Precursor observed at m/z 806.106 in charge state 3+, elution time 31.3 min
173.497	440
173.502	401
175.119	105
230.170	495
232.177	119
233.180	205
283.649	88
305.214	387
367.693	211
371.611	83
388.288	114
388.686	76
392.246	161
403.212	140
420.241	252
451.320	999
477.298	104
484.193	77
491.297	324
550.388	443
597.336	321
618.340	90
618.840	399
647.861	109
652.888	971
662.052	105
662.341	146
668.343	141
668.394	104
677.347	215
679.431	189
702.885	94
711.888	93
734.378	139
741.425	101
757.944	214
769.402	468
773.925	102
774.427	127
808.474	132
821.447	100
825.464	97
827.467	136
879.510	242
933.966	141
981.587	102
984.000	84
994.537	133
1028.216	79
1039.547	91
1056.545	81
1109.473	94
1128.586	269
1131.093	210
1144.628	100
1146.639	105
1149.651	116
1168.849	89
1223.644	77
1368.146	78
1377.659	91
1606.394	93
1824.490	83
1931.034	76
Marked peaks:
451.320  y1
550.388  y2
679.431  y3
808.474  y4
879.510  y5
994.537  y6
1223.644  y8
420.241  b1
981.587  b3
491.297  b3 2+
597.336  b5 2+
647.861  b6 2+
711.888  b7 2+
769.402  b8 2+
933.966  b11 2+
702.885  b7-H2O 2+
392.246  a1
774.427  int. K[TMTpro]EPD
305.214  tag ion
Putative IDs: {"[TMTpro]-DK[TMTpro]EPDTQDAEEVK[TMTpro]": "very high"}
Modifications: a TMTpro tag on the N-terminus, a TMTpro tag on K2 and a TMTpro tag on K13; Formula: C85[13C]21H173N19[15N]6O37; Monoisotopic mass: 2415.2951 Da; Backbone bonds with an ion: 10 of 12; Measured neutral mass: 2415.296 Da

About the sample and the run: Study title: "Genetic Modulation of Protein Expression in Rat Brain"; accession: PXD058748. The sample was obtained from Rattus norvegicus. Experimental condition: material: whole brain. enzyme=trypsin. These are HCD spectra acquired on Orbitrap Fusion.